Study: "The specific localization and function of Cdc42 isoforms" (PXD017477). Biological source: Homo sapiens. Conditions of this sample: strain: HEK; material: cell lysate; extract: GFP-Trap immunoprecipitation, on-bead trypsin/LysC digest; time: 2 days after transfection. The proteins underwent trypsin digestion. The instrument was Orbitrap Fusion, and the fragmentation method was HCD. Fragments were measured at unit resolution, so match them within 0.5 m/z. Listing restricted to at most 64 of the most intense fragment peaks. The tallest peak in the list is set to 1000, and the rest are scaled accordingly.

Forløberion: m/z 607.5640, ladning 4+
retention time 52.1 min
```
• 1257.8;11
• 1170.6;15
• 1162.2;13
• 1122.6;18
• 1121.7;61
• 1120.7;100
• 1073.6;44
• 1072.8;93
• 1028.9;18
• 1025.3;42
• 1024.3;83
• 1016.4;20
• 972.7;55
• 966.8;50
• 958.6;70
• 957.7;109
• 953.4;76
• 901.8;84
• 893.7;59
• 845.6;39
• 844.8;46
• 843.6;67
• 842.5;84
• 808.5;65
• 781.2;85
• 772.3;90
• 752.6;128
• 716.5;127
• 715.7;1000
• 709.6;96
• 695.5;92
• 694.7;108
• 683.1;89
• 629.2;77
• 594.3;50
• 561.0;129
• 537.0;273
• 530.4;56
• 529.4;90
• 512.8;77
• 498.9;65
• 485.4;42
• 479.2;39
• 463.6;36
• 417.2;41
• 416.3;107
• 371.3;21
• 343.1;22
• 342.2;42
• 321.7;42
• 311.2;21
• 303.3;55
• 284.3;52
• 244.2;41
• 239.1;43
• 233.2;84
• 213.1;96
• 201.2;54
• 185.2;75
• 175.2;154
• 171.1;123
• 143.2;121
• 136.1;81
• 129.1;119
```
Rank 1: LGLPDENKGDMHYDAEIILKR (prob. 99%)
Formula: C106H171N29O34S
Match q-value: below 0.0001
From protein: Chloride channel CLIC-like protein 1 (CLCC1, Q96S66)
Measured neutral mass: 2426.227 Da
Marked peaks:
imm Y 136.1
b2 171.1
y1 175.2
b3 284.3
y2 303.3
y5++ 321.7
y3 416.3
y3 isotope 417.2
y4 529.4
y9++ 561.0
y17+++ 683.1
y11++ 694.7
y18+++ 715.7
y12++ 752.6
y13++ 781.2
y7 842.5
y15++ 901.8
y8 957.7
y8 isotope 958.6
y16++ 966.8
y17++ 1024.3
y18++ 1072.8
y9 1120.7
y9 isotope 1121.7
b11 1170.6
y10 1257.8